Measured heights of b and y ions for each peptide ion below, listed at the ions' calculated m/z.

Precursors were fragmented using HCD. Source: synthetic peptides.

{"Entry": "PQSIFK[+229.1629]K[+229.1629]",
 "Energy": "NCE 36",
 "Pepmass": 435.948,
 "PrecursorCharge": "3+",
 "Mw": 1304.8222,
 "data": {"226.1186": [21, "b2"], "313.1506": [8, "b3"], "367.2704": [11, "y2++"], "376.2757": [37, "y1"], "440.8047": [38, "y3++"], "497.3467": [20, "y4++"], "540.8627": [100, "y5++"], "604.8920": [41, "y6++"], "733.5336": [2, "y2"], "880.6021": [4, "y3"]}}

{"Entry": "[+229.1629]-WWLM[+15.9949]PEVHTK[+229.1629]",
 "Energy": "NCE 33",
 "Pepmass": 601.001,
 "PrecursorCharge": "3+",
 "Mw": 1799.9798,
 "data": {"307.6948": [53, "y3++"], "357.2290": [21, "y4++"], "376.2757": [36, "y1"], "416.2495": [15, "b1"], "421.7503": [1, "y5++"], "470.2767": [37, "y6++"], "477.3234": [100, "y2"], "543.7944": [3, "y7++"], "602.3289": [31, "b2"], "614.3823": [78, "y3"], "662.8391": [7, "b8++"], "693.3761": [3, "y9++"], "713.4507": [22, "y4"], "715.4129": [52, "b3"], "842.4933": [5, "y5"], "862.4483": [46, "b4"], "939.5461": [19, "y6"], "1088.5437": [9, "b6"], "1187.6121": [7, "b7"]}}

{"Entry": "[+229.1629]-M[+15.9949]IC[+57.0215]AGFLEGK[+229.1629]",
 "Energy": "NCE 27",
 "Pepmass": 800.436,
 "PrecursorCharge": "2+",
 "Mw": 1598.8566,
 "data": {"376.2757": [18, "y1"], "377.2056": [56, "b1"], "433.2972": [100, "y2"], "490.2897": [34, "b2"], "562.3398": [37, "y3"], "650.3203": [17, "b3"], "675.4238": [26, "y4"], "721.3574": [21, "b4"], "778.3789": [12, "b5"], "822.4922": [10, "y5"], "879.5137": [36, "y6"], "925.4473": [13, "b6"], "950.5508": [21, "y7"], "1038.5314": [11, "b7"], "1110.5815": [37, "y8"], "1167.5740": [23, "b8"], "1223.6655": [31, "y9"]}}

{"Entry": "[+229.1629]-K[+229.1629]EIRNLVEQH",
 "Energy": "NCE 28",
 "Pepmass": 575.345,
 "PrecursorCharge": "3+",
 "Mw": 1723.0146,
 "data": {"156.0768": [92, "y1"], "284.1353": [6, "y2"], "294.2177": [1, "b1++"], "358.7390": [4, "b2++"], "413.1779": [4, "y3"], "493.3316": [2, "b4++"], "504.7829": [11, "y8++"], "512.2463": [1, "y4"], "550.3530": [2, "b5++"], "606.8951": [8, "b6++"], "656.4293": [14, "b7++"], "716.4707": [8, "b2"], "720.9506": [58, "b8++"], "784.9799": [100, "b9++"]}}

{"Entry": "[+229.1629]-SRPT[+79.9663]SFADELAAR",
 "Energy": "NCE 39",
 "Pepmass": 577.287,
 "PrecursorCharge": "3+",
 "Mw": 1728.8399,
 "data": {"175.1190": [100, "y1"], "237.1553": [27, "b2++"], "246.1561": [10, "y2"], "285.6817": [9, "b3++"], "317.1932": [20, "y3"], "376.1887": [4, "b4++"], "430.2773": [45, "y4"], "493.2389": [4, "b6++"], "528.7575": [10, "b7++"], "559.3198": [62, "y5"], "586.2709": [12, "b8++"], "650.7922": [17, "b9++"], "674.3468": [33, "y6"], "707.3298": [4, "y12++"], "745.3839": [36, "y7"], "892.4523": [14, "y8"], "979.4843": [21, "y9"]}}